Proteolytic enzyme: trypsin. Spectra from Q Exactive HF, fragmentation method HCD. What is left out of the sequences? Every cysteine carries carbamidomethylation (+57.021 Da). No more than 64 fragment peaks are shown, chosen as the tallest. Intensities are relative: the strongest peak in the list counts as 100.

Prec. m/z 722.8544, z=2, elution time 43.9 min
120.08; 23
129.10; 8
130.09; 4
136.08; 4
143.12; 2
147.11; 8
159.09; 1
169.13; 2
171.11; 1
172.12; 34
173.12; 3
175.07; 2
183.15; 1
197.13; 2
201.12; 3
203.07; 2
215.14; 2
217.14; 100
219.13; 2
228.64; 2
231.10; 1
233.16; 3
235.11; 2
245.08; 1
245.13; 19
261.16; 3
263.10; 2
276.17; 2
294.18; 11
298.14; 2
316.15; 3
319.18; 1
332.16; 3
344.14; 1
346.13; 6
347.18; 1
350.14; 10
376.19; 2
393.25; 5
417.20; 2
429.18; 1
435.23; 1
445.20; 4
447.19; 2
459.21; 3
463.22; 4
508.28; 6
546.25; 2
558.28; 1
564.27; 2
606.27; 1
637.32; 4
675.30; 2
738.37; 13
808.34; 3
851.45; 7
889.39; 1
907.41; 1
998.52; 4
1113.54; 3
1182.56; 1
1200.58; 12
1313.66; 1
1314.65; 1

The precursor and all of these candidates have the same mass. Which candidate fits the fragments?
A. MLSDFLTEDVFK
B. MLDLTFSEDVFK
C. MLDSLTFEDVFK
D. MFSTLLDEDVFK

A, which is MLSDFLTEDVFK. Matched b and y fragment ions: 14 for A, 8 for B, 10 for C and 6 for D.

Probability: 0.99
Peaks accounted for:
* 120.08 = imm. F
* 129.10 = y1-H2O
* 130.09 = y1-NH3
* 147.11 = y1
* 175.07 = int(SD-CO)
* 197.13 = int(LT-H2O)
* 201.12 = int(LS)
* 203.07 = int(SD)
* 215.14 = int(LT)
* 217.14 = a2
* 231.10 = int(TE)
* 233.16 = int(FL-CO)
* 235.11 = int(DF-CO)
* 245.13 = b2
* 261.16 = int(FL)
* 263.10 = int(DF)
* 276.17 = y2-H2O
* 294.18 = y2
* 298.14 = int(LSD-H2O)
* 316.15 = int(LSD)
* 332.16 = b3
* 344.14 = int(EDV)
* 346.13 = int(TED)
* 350.14 = int(SDF)
* 376.19 = int(DFL)
* 393.25 = y3
* 429.18 = b4-H2O
* 445.20 = int(TEDV)
* 447.19 = b4
* 459.21 = int(LTED)
* 463.22 = int(LSDF)
* 508.28 = y4
* 637.32 = y5
* 738.37 = y6
* 851.45 = y7
* 998.52 = y8
* 1113.54 = y9
* 1182.56 = y10-H2O
* 1200.58 = y10
* 1313.66 = y11